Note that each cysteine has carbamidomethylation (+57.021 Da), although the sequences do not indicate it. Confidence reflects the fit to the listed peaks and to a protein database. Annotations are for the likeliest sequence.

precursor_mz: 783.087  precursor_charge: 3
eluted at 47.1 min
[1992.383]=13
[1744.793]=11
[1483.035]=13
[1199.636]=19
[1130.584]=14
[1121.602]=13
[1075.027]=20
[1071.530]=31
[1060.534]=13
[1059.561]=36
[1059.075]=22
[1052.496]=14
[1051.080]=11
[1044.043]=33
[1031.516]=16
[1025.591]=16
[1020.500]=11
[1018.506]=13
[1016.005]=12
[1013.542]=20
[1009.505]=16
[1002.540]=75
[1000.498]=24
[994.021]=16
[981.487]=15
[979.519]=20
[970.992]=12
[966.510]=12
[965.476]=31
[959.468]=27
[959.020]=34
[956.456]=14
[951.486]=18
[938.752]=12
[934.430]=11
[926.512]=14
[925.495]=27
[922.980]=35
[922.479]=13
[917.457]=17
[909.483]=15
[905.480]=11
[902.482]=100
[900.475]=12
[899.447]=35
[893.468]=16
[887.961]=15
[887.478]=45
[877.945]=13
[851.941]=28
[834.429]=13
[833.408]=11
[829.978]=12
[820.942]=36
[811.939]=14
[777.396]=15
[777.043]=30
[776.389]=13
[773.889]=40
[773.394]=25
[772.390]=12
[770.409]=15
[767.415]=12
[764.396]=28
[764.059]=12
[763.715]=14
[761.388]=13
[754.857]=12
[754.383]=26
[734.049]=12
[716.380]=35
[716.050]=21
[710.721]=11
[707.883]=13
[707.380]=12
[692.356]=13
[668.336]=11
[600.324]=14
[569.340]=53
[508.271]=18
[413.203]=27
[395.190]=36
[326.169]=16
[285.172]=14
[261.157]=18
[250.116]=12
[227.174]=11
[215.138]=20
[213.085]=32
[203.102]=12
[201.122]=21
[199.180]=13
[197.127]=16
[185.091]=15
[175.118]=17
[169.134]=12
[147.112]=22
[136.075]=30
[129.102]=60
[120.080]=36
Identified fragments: y1 175.118 | y5 569.340 | y5(2+) 285.172 | y9 899.447 | y10 1000.498 | y11 1071.530 | y12 1199.636 | y12(2+) 600.324 | y14(2+) 707.380 | y16(2+) 820.942 | y17(2+) 902.482 | y18(2+) 959.020 | y19(2+) 1002.540 | y20(2+) 1059.075 | y8-NH3 767.415 | y16-H2O(2+) 811.939 | y17-H2O(2+) 893.468 | y19-NH3(2+) 994.021 | b2-H2O 213.085 | b3-H2O 326.169 | b4-H2O 413.203 | b8-NH3 917.457 | b9-NH3 1018.506 | b10-H2O 1130.584 | b13-NH3(2+) 716.380 | b14-H2O(2+) 773.394 | b14-NH3(2+) 773.889 | a2 203.102 | precursor-NH3(3+) 777.396 | immonium Y 136.075 | y14(2+)+i 707.883
Top candidate: ETLSLYNITLKATDGGTPPLSR
Estimated confidence: very high, 99%
PTMs: none; Chemical formula: C103H171N27O35; Bonds covered: 12 of 21; Precursor neutral mass: 2346.239 Da

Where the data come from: Acquired with HCD fragmentation. The sample consists of synthetic peptides.